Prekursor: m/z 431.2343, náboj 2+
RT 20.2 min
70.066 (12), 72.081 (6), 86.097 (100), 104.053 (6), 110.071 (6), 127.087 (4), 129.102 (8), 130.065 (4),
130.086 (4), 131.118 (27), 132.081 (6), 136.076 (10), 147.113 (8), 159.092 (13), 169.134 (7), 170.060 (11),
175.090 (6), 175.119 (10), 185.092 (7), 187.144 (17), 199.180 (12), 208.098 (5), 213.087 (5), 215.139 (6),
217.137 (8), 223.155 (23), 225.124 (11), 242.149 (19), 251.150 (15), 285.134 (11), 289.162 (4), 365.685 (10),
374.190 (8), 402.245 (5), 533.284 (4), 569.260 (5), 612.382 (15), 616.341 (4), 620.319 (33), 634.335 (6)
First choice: LQSMLNR - almost certain, 99%
Theoretical neutral mass: 860.4538 Da
Error: +0.3 ppm
Matched intensity: 42%
Bond coverage: 5 of 6
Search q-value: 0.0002
Species: Psylliodes chrysocephalus
Observed mass: 860.454 Da
Order not shown by the fragments: L1-Q2
Peak identities: imm L/I at 86.097, imm M at 104.053, y1 at 175.119, b2-NH3 at 225.124, b2 at 242.149, y2 at 289.162, y6-H2O²⁺ at 365.685, y3 at 402.245, y4 at 533.284, y5 at 620.319

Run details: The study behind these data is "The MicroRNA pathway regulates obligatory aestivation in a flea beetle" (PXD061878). Material from Psylliodes chrysocephalus was analysed. Recorded for this sample: material: whole body, adult females (pool of 4). Proteins were proteolysed with trypsin. For these measurements the instrument was Q Exactive and fragmentation was done by HCD.